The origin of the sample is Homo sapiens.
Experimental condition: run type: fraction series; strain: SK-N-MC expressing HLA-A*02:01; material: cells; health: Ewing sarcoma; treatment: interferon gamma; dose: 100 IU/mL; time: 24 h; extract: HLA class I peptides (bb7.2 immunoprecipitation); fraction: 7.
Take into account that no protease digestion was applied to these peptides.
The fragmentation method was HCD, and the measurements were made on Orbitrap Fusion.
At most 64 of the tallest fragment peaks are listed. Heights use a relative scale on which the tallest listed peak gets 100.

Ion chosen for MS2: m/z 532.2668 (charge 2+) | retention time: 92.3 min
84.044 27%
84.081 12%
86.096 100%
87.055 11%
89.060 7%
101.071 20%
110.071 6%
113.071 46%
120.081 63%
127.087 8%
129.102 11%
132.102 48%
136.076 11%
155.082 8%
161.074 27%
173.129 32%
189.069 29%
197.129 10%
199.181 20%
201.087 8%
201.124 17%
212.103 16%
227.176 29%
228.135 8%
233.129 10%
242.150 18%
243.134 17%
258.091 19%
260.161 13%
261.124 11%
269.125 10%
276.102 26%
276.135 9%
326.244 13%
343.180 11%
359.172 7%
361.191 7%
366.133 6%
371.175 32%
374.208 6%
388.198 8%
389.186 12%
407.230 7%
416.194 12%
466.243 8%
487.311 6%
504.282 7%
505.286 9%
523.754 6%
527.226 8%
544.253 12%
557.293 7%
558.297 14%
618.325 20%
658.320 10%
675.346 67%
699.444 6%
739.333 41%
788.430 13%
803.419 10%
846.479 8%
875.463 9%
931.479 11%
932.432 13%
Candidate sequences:
1. GMSIGPNFQL: near certain, 99%
Mods: none | Formula: C47H74N12O14S | Error: +2.1 ppm | Intensity explained: 66% | Organism: Homo sapiens
Explained peaks: 84.044 is Imm-Q-NH3, 86.096 is Imm-L/I, 87.055 is Imm-N, 101.071 is Imm-Q, 120.081 is Imm-F, 127.087 is GP-CO internal, 132.102 is y1, 155.082 is GP internal, 161.074 is a2, 173.129 is SI-CO internal, 189.069 is b2, 201.124 is SI internal, 212.103 is PN internal, 242.150 is y2-H2O, 243.134 is y2-NH3, 258.091 is b3-H2O, 260.161 is y2, 269.125 is GPN internal, 276.102 is b3, 276.135 is FQ internal, 359.172 is PNF internal, 361.191 is a4, 371.175 is b4-H2O, 389.186 is b4, 407.230 is y3, 416.194 is GPNF internal, 523.754 is p-NH3²⁺, 618.325 is y5, 658.320 is y6-NH3, 675.346 is y6, 788.430 is y7, 875.463 is y8, 932.432 is b9
Likely interfering peptide: LLVPYLM(ox)EA, 2+, precursor 532.79. Ions: 227.176 is b2, 326.244 is b3, 366.133 is y3, 699.444 is b6, 739.333 is y6, 846.479 is b7